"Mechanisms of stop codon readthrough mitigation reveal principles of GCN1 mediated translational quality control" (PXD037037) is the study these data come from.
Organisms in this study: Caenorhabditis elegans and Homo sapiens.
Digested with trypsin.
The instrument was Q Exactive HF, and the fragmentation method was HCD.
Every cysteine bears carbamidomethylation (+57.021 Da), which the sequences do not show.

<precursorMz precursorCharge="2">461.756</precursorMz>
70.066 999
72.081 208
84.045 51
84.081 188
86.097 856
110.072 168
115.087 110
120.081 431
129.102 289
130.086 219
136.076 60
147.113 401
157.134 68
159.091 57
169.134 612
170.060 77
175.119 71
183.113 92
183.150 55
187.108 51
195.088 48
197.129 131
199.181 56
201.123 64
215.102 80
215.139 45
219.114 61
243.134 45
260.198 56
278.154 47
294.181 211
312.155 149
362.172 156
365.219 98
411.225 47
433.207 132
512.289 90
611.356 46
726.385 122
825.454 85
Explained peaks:
m/z 70.066: immonium P
m/z 72.081: immonium V
m/z 84.081: immonium K-NH3
m/z 120.081: immonium F
m/z 129.102: y1-H2O
m/z 130.086: y1-NH3
m/z 147.113: y1
m/z 169.134: a2
m/z 187.108: internal VD-CO
m/z 197.129: b2
m/z 215.102: internal VD
m/z 219.114: internal FA
m/z 294.181: y2
m/z 312.155: b3
m/z 362.172: internal DVF
m/z 365.219: y3
m/z 411.225: b4
m/z 433.207: internal DVFA
m/z 512.289: y4
m/z 611.356: y5
m/z 726.385: y6
m/z 825.454: y7
Plausible peptides:
  PVDVFAFK, 0.99
PTMs: none
Calculated mass: 921.4960 Da
Share of listed intensity explained: 70%
Species: Caenorhabditis elegans